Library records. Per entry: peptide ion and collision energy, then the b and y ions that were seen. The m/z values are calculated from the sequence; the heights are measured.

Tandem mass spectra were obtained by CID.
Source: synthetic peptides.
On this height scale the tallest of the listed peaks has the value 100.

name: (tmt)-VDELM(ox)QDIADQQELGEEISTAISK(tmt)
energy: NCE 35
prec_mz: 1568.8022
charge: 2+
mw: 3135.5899
MZ: [444.266,463.308,573.308,576.392,647.429,686.392,748.477,817.446,833.428,835.509,881.475,948.593,961.486,974.507,1031.049,1076.513,1077.635,1088.563,1152.592,1189.597,1206.678,1226.110,1260.634,1263.699,1282.652,1347.173,1375.661,1376.783,1404.687,1503.720,1505.826,1631.778,1633.885,1760.821,1761.943,1873.905,1876.970,1930.927,1948.007]
intensity: [13,21,24,18,14,26,14,5,9,62,1,27,14,5,4,55,65,4,5,42,24,5,28,81,9,5,100,95,12,22,99,20,12,16,73,25,26,5,31]
annotation: ["b2+","y2+","b3+","y3+","y4+","b4+","y5+","y13++","b5+","y6+","y14++","y7+","b6+","y16++","y17++","b7+","y8+","y18++","y19++","b8+","y9+","y20++","b9+","y10+","y21++","y22++","b10+","y11+","y23++","b11+","y12+","b12+","y13+","b13+","y14+","b14+","y15+","b15+","y16+"]

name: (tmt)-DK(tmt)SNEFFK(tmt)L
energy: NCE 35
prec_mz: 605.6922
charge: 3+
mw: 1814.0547
MZ: [345.197,351.731,395.247,452.269,489.360,513.795,516.790,557.311,590.324,636.428,663.858,702.455,735.940,783.497,789.487,842.487,903.530,912.539,1026.582,1032.573,1113.614,1179.641,1326.709]
intensity: [24,11,8,36,26,2,100,32,79,35,30,3,77,46,4,2,3,8,4,4,5,3,4]
annotation: ["b1+","b2++","b3++","b4++","y2+","y6++","b5++","y7++","b6++","y3+","b7++","b2+","y8++","y4+","b3+","b8++","b4+","y5+","y6+","b5+","y7+","b6+","b7+"]

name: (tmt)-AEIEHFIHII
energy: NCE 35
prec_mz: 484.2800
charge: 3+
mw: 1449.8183
MZ: [245.186,382.245,390.232,405.221,430.250,454.753,495.329,511.295,535.298,543.334,603.827,642.397,660.369,672.377,779.456,1069.588]
intensity: [4,3,4,16,3,2,1,3,9,2,100,4,12,6,2,3]
annotation: ["y2+","y3+","y6++","b5++","b2+","y7++","y4+","y8++","b7++","b3+","b8++","y5+","b9++","b4+","y6+","b7+"]

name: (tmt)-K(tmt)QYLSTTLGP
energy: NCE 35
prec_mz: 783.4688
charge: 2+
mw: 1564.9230
MZ: [539.837,587.428,590.361,640.884,688.388,697.426,715.487,725.937,878.550,991.634,1078.666,1179.714,1280.761,1393.846]
intensity: [5,2,14,45,32,36,1,100,2,4,2,2,2,1]
annotation: ["b5++","b1+","b6++","b7++","y7+","b8++","b2+","b9++","b3+","b4+","b5+","b6+","b7+","b8+"]

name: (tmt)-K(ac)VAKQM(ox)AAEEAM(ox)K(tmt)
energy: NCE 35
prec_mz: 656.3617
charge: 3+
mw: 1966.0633
MZ: [349.742,376.276,400.276,413.771,462.239,487.289,497.757,499.344,522.807,523.311,558.326,570.381,571.275,594.348,622.847,635.304,687.368,698.476,699.352,723.391,784.405,796.405,826.535,852.433,923.471,973.570,994.508,1044.607,1115.644,1141.543]
intensity: [3,25,1,4,2,12,2,2,13,44,35,3,3,39,15,100,39,4,2,59,1,16,3,25,10,2,5,1,1,3]
annotation: ["b4++","y1+","b1+","b5++","y6++","b6++","y7++","b2+","b7++","y2+","b8++","b3+","y8++","y3+","b9++","y9++","b10++","b4+","y10++","y4+","y12++","b12++","b5+","y5+","y6+","b6+","y7+","b7+","b8+","y8+"]

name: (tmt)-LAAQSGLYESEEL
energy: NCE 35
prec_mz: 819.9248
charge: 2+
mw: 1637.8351
MZ: [261.145,343.254,390.187,414.291,477.219,485.328,606.262,613.387,700.419,757.441,769.325,870.525,882.409,939.431,1026.463,1033.588,1154.521,1162.631,1225.558,1249.663,1296.595,1378.705,1507.748]
intensity: [3,12,2,15,15,13,20,38,24,17,56,100,6,7,20,51,4,65,8,11,7,25,1]
annotation: ["y2+","b1+","y3+","b2+","y4+","b3+","y5+","b4+","b5+","b6+","y6+","b7+","y7+","y8+","y9+","b8+","y10+","b9+","y11+","b10+","y12+","b11+","b12+"]

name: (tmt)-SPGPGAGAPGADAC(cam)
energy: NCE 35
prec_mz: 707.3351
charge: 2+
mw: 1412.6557
MZ: [317.202,365.113,471.276,590.224,625.351,661.261,696.388,718.282,753.409,824.446,943.394,1049.558,1097.468,1164.585,1235.622]
intensity: [8,3,2,93,1,4,5,4,4,100,2,6,12,3,4]
annotation: ["b1+","y3+","b3+","y6+","b5+","y7+","b6+","y8+","b7+","b8+","y11+","b11+","y13+","b12+","b13+"]

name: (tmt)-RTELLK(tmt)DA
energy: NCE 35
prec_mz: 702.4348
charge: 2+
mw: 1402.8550
MZ: [386.271,562.340,600.397,616.362,657.911,675.424,788.508,842.530,1018.598]
intensity: [2,1,6,4,100,2,4,1,3]
annotation: ["b1+","y3+","b6++","b3+","b7++","y4+","y5+","b5+","y7+"]

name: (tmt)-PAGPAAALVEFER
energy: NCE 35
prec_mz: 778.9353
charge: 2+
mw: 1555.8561
MZ: [304.162,327.223,396.716,398.260,451.230,455.282,503.272,552.334,580.273,623.371,679.341,694.409,792.425,863.462,878.530,934.499,977.598,1005.536,1102.589,1106.641,1159.611,1230.648,1253.709,1382.752]
intensity: [2,3,3,65,56,58,2,8,15,38,29,47,11,27,66,25,59,7,86,82,100,35,13,51]
annotation: ["y2+","b1+","y6++","b2+","y3+","b3+","y9++","b4+","y4+","b5+","y5+","b6+","y6+","y7+","b8+","y8+","b9+","y9+","y10+","b10+","y11+","y12+","b11+","b12+"]